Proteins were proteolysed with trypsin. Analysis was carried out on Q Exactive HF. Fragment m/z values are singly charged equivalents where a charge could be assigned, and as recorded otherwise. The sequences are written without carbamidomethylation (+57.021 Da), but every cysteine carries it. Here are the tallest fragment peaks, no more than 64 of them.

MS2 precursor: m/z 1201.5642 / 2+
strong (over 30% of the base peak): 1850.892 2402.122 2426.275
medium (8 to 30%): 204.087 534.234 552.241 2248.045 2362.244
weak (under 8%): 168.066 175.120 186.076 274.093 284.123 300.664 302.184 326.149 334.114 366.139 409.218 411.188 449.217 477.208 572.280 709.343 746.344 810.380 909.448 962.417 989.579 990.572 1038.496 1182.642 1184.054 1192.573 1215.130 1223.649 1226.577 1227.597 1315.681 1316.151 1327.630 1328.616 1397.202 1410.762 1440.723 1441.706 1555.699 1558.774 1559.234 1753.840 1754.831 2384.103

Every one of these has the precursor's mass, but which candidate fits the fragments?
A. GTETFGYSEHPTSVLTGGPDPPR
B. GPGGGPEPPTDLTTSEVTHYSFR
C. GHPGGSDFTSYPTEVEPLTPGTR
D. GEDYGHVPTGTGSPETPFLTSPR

GPGGGPEPPTDLTTSEVTHYSFR, candidate B. Match counts for b and y ions: 1 for A, 17 for B, 1 for C and 1 for D.

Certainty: very strong
Identified fragments: y1 at 175.12 | int. GPE at 284.12 | b5 at 326.15 | y3 at 409.22 | int. PPTD at 411.19 | b7-18 at 534.23 | b7 at 552.24 | y4 at 572.28 | y5 at 709.34 | b9 at 746.34 | y6 at 810.38 | y7 at 909.45 | b11 at 962.42 | y8 at 1038.50 | parent-18^2 at 1192.57 | y10 at 1226.58 | y11 at 1327.63 | y12 at 1440.72 | y15 at 1753.84 | y15 13C at 1754.83 | y16 at 1850.89 | y21 at 2248.05 | parent at 2402.12